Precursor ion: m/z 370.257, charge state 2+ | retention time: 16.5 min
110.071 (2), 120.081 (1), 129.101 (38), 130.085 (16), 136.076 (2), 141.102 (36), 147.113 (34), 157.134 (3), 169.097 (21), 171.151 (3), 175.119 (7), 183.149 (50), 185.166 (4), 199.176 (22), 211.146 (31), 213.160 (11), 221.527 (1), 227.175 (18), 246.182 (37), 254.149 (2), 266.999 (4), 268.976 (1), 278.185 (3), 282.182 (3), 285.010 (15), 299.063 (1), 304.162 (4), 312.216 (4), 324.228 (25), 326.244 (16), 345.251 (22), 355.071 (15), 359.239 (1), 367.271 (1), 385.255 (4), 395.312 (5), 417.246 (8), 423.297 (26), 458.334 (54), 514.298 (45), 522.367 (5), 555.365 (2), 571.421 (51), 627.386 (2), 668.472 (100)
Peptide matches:
  APIIVVK, probability 0.99
Modifications: none; Backbone bonds with an ion: 6 of 6; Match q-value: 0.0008; Measured neutral mass: 738.499 Da
Peaks accounted for: {"y1-H2O": 129.101, "y1-NH3": 130.085, "a2": 141.102, "y1": 147.113, "b2": 169.097, "int(PI-CO)": 183.149, "int(IV-CO)": 185.166, "int(PI)": 211.146, "int(IV)": 213.160, "int(II)": 227.175, "y2": 246.182, "b3": 282.182, "int(PII)": 324.228, "int(IIV)": 326.244, "y3": 345.251, "int(PIIV)": 423.297, "y4": 458.334, "int(PIIVV)": 522.367, "y5": 571.421, "y6": 668.472}

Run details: Digested with trypsin.